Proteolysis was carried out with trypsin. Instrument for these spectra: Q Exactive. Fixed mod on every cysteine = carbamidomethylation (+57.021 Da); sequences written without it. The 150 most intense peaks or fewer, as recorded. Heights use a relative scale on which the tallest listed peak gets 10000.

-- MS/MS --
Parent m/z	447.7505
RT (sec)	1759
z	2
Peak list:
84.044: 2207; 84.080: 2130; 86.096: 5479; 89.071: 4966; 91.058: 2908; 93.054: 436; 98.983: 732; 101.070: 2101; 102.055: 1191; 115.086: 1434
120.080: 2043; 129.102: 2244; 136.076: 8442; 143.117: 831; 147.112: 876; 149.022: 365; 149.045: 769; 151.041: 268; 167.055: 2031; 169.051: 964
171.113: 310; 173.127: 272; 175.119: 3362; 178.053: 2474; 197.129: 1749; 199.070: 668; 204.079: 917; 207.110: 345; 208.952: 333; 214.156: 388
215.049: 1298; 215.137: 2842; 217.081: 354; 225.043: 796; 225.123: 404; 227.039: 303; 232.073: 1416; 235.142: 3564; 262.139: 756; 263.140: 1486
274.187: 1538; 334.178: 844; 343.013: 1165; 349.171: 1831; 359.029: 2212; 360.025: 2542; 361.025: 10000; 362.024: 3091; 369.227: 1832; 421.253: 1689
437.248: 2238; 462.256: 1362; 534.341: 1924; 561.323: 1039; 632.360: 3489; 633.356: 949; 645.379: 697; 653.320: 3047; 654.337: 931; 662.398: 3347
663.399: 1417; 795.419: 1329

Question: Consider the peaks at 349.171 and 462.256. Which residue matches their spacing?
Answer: The gap comes to 113.085. The residue that fits is leucine or isoleucine (L/I), residue mass 113.084.

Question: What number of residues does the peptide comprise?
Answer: The peptide has 8 residues.

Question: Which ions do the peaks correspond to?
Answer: 147.112 [y1 +K], 262.139 [y2 +D], 349.171 [y3 +S], 462.256 [y4 +L], 561.323 [y5 +V], 632.360 [y6 +A], 795.419 [y7 +Y], 263.140 [b2 +VY], 334.178 [b3 +A], 129.102 [y1-H2O], 235.142 [a2], 84.080 [imm. K-NH3], 86.096 [imm. L/I], 136.076 [imm. Y]

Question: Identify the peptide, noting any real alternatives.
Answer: VYAVLSDK (very strong)

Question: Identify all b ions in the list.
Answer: b2 and b3.

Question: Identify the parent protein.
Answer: DnaJ homolog subfamily C member 9 (Dnajc9, Q91WN1), residues 65 to 72.

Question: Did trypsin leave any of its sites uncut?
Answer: None.